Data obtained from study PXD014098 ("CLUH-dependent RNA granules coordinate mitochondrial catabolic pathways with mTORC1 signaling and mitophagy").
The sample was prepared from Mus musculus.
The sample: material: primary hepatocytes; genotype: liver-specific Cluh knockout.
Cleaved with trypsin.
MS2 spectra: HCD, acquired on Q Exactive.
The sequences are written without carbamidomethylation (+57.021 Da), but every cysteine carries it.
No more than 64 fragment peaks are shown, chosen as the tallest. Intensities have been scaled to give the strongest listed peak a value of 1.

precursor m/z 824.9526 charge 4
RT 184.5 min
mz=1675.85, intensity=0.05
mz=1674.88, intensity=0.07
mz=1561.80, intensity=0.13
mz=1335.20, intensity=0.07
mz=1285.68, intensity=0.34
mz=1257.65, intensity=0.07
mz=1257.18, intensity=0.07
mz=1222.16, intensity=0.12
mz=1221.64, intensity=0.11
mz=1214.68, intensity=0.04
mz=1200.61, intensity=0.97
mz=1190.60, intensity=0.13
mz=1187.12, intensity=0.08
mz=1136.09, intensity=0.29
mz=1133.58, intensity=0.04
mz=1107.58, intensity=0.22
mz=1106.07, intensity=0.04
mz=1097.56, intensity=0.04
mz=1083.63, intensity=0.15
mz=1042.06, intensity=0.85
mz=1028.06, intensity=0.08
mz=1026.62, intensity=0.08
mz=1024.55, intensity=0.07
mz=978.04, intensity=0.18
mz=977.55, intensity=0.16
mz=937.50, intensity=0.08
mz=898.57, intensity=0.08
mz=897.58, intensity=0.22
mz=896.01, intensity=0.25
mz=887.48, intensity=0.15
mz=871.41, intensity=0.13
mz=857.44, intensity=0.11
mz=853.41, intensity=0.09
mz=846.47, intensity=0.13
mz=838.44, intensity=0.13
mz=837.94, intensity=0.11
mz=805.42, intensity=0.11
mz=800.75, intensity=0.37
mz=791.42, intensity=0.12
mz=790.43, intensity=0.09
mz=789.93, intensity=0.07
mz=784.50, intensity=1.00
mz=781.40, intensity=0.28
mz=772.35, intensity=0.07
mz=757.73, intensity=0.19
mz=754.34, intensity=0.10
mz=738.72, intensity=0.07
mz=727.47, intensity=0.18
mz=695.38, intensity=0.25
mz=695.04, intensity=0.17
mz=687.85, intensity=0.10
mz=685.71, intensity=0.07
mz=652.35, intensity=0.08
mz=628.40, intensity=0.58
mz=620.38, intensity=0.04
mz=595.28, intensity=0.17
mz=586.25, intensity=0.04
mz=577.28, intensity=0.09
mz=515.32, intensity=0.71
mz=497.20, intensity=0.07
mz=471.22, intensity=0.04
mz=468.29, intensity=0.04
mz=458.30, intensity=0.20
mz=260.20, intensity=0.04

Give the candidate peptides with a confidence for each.
  ILLANRNEVFHRDIVYEMGELGVLGPTIK: 99%

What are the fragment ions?
- 260.20: y2
- 458.30: y4
- 515.32: y5
- 628.40: y6
- 695.04: b17 3+
- 695.38: b17 3+ isotope
- 727.47: y7
- 738.72: b18 3+
- 757.73: b19 3+
- 784.50: y8
- 789.93: b13 2+
- 790.43: b13 2+ isotope
- 800.75: b20 3+
- 838.44: b21 3+
- 846.47: b14 2+
- 857.44: b22 3+
- 887.48: b15-NH3 2+
- 896.01: b15 2+
- 897.58: y9
- 977.55: b16 2+
- 1026.62: y10
- 1042.06: b17 2+
- 1083.63: y11
- 1107.58: b18 2+
- 1136.09: b19 2+
- 1200.61: b20 2+
- 1214.68: y12
- 1285.68: b22 2+
- 1335.20: b23 2+
- 1561.80: b13-NH3

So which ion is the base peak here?
Ion y8 is the peak at m/z 784.50: the last 8 residues (GVLGPTIK), charge 1+.

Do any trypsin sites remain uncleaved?
It contains 2, located after R6 and R12.

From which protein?
Glutaryl-CoA dehydrogenase, mitochondrial (Gcdh, Q60759), residues 83 to 111.